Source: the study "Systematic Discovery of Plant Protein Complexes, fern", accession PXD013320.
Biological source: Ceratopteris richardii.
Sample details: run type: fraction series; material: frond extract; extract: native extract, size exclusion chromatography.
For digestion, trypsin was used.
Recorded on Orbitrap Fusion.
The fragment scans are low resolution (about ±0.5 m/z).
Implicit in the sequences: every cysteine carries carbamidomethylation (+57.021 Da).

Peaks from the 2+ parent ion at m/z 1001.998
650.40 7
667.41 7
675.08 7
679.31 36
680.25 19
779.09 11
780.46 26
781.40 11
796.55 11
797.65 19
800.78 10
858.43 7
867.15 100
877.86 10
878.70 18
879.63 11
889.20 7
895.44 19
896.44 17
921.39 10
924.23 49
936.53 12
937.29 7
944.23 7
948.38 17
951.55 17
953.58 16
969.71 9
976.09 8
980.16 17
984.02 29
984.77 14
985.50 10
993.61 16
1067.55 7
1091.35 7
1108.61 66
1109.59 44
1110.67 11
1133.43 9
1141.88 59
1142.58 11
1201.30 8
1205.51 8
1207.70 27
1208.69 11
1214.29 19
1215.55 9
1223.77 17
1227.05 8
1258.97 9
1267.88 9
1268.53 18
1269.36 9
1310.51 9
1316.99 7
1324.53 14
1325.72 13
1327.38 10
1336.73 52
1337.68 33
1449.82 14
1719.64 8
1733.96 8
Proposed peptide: GVNPWIEVDGGVTPSNAYK, secure, 99%
Modifications: none; Elemental formula: C90H135N23O29; Calculated mass: 2001.9796 Da; Bond coverage: 10 of 18; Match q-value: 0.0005; Species: Ceratopteris richardii; Neutral mass: 2001.981 Da; Order taken from the database: G1-V2, P4-W5, G11-V12, P14-K19
Assigned peaks: y16(2+) at 867.15, y11 at 1108.61, y13 at 1336.73, y17(2+) at 924.23, y11 13C at 1109.59, y6 at 679.31, y13 13C at 1337.68, y12 at 1207.70, y7 at 780.46, b8 at 895.44, y6 13C at 680.25, b12 at 1223.77, y10 at 993.61, y14 at 1449.82, y9 at 936.53, y12 13C at 1208.69, y7 13C at 781.40, b7 at 796.55, b10 at 1067.55, b6-NH3 at 650.40, b6 at 667.41